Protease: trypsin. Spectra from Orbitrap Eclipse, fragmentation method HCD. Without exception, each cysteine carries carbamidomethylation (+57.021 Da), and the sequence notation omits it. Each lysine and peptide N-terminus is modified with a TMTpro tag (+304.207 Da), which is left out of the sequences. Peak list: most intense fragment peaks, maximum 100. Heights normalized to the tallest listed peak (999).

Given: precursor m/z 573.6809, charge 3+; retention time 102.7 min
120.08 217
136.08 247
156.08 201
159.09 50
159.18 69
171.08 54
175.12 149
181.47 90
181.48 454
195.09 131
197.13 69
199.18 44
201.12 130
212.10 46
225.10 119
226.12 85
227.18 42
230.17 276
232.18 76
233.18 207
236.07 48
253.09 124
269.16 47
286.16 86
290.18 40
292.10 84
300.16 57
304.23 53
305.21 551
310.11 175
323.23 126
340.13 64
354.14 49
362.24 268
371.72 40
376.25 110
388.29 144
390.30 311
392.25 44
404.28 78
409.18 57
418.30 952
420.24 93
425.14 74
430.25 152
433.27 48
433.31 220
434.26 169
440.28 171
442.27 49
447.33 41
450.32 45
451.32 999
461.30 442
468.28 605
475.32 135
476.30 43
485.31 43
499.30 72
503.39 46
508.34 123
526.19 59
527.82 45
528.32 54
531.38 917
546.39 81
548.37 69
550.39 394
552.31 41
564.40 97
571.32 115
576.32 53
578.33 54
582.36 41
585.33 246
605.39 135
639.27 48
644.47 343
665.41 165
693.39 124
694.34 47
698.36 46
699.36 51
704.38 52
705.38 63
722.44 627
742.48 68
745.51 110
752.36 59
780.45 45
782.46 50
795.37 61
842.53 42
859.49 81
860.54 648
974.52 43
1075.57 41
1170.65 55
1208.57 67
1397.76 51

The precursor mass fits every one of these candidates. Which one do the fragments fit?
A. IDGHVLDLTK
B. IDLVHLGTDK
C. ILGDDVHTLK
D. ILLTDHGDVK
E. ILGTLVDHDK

ILLTDHGDVK, listed as D. Matched b and y fragment ions: 2 for A, 2 for B, 5 for C, 16 for D and 3 for E.

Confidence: firm, 99%
Interpreted peaks: 195.09 -> internal HG, 199.18 -> internal LL-CO, 225.10 -> internal DH-CO, 227.18 -> internal LL, 253.09 -> internal DH, 305.21 -> whole tag, 310.11 -> internal DHG, 354.14 -> internal TDH, 390.30 -> a1+, 409.18 -> internal HGDV, 418.30 -> b1+, 425.14 -> internal DHGD, 430.25 -> y5++, 433.31 -> y1-H2O+, 451.32 -> y1+, 499.30 -> b6++, 503.39 -> a2+, 527.82 -> b7++, 528.32 -> b7++ 13C, 531.38 -> b2+, 550.39 -> y2+, 576.32 -> b8-H2O++, 585.33 -> b8++, 644.47 -> b3+, 665.41 -> y3+, 722.44 -> y4+, 745.51 -> b4+, 842.53 -> b5-H2O+, 859.49 -> y5+, 860.54 -> b5+, 974.52 -> y6+, 1075.57 -> y7+, 1170.65 -> y8-H2O+